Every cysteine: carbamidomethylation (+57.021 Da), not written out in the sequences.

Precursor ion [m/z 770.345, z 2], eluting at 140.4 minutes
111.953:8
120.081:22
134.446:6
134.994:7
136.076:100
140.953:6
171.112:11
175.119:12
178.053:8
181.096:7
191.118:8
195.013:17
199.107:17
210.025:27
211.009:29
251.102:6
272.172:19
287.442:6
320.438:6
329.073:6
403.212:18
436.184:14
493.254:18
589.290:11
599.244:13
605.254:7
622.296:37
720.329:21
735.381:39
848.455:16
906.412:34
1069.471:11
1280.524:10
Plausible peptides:
- ANSPTYWMWMPR, probability 99%
Theoretical neutral mass: 1538.6799 Da
Share of listed intensity explained: 39%
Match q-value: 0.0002
From protein: Uncharacterized protein (LtaPh_3642500, A0A640KVA3)
Species: Leishmania tarentolae
Assigned peaks:
- 175.12: y1
- 272.17: y2
- 403.21: y3
- 589.29: y4
- 720.33: y5
- 906.41: y6
- 1069.47: y7
- 136.08: imm. Y

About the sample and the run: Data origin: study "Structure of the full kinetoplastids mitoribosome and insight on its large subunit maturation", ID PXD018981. The study covers Leishmania tarentolae and Trypanosoma cruzi cruzi. The protein sample was treated with trypsin for digestion. Fragmentation: HCD; instrument: Q Exactive.